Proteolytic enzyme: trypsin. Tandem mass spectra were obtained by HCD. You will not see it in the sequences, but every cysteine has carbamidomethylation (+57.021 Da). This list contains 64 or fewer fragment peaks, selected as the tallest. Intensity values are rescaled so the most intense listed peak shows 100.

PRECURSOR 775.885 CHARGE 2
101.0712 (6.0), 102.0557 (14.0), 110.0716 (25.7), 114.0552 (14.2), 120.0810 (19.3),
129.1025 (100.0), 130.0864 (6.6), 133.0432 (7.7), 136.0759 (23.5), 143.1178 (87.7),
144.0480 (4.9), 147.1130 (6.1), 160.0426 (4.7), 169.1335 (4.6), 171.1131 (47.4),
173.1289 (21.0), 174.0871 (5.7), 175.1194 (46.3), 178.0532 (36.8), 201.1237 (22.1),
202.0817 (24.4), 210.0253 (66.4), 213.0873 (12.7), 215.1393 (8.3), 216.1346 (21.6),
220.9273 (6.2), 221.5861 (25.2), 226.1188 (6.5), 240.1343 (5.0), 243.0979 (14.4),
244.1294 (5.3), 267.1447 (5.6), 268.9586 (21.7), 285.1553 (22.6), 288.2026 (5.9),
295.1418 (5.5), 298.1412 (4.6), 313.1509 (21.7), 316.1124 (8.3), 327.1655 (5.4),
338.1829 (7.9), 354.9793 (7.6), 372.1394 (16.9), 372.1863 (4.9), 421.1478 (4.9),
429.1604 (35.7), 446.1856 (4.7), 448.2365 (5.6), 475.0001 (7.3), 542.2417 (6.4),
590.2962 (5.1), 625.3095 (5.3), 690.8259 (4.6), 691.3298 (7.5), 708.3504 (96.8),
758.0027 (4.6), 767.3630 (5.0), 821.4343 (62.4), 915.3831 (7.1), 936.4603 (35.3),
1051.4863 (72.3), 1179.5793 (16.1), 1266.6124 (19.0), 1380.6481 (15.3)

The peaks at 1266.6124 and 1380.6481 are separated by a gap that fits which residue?
The separation is 114.0357, consistent with asparagine (N) at residue mass 114.0429.

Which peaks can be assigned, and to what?
708.35  y5
143.12  a2
1051.49  y8
821.43  y6
171.11  b2
175.12  y1
936.46  y7
202.08  int(NS)
136.08  Y immonium
285.16  b3
216.13  int(SK)
1266.61  y10
1179.58  y9
1380.65  y11
133.04  C(cam) immonium
691.33  y5-NH3
288.20  y2
174.09  int(NS-CO)
267.14  b3-H2O
448.24  y3
244.13  int(KD)
590.30  y9++
767.36  precursor-NH3++
372.19  b4
446.19  int(SKDD)
690.83  y11++

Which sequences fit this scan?
AVNSKDDLPYCLR (0.99)

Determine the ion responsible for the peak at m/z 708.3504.
Peak at m/z 708.3504, assigned y5: the last 5 residues (PYCLR), charge 1+.

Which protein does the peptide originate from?
PAN2-PAN3 deadenylation complex subunit PAN3 (PAN3, Q58A45), residues 509 to 521.

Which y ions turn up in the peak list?
y1, y2, y3, y5, y6, y7, y8, y9, y10 and y11.